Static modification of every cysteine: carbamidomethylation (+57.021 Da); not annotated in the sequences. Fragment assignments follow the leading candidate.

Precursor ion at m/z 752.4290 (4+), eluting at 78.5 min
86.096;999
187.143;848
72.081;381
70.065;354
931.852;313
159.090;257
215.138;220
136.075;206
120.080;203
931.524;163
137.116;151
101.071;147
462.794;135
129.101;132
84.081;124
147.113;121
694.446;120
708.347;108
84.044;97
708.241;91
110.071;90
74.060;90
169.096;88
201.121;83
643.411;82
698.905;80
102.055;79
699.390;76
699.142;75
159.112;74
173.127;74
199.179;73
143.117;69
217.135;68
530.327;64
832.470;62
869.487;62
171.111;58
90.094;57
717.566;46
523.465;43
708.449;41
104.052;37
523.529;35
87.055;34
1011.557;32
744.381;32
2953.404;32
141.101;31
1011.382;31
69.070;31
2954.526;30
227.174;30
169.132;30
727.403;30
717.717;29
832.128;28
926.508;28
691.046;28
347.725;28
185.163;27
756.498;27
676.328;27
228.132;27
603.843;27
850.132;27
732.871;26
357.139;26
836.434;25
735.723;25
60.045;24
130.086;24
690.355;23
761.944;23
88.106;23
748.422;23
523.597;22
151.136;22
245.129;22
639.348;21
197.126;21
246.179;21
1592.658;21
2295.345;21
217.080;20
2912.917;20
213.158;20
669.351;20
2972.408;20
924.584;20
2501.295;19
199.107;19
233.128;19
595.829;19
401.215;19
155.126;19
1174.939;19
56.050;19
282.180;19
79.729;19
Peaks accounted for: 147.113: y1 +K; 74.060: y1^2+; 246.179: y2 +V; 530.327: y5 +GNL; 643.411: y6 +I; 756.498: y7 +L; 924.584: y9 +PA; 462.794: y9^2+; 761.944: y14^2+; 869.487: y24^3+; 931.524: y25^3+ +W; 215.138: b2 +TL; 401.215: b3 +W; 727.403: b19^3+; 129.101: y1-18; 130.086: y1-17; 197.126: b2-18; 187.143: a2; 141.101: internal-PA-28; 143.117: internal-GL-28; 169.096: internal-PA; 171.111: internal-GL; 185.163: internal-LV-28; 199.179: internal-LI-28; 213.158: internal-LV; 227.174: internal-LI; 228.132: internal-IN; 282.180: internal-PAL; 60.045: immonium S; 70.065: immonium P; 72.081: immonium V; 84.044: immonium E-18; 84.081: immonium K-17; 86.096: immonium L/I; 87.055: immonium N; 101.071: immonium Q; 102.055: immonium E; 110.071: immonium H; 136.075: immonium Y; 159.090: immonium W; 931.852: y25^3+ isotope
Plausible peptides: {"TLWINRITAASQEHGLKYPALIGNLVK": "90%"}
Modifications: none; Elemental formula: C138H224N38O37; Precursor mass error: +1.8 ppm; Matched intensity: 69%; Source protein: Large ribosomal subunit protein bL20m (MRPL20, Q9BYC9); Position in protein: 66-92; Protein's organism: Homo sapiens; Stretches of unproven order: T1-L2, I4-E13, H14-Y18, G23-L25

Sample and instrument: Source species: Homo sapiens. The peptides result from digestion with trypsin. The technique used to fragment the peptides was HCD.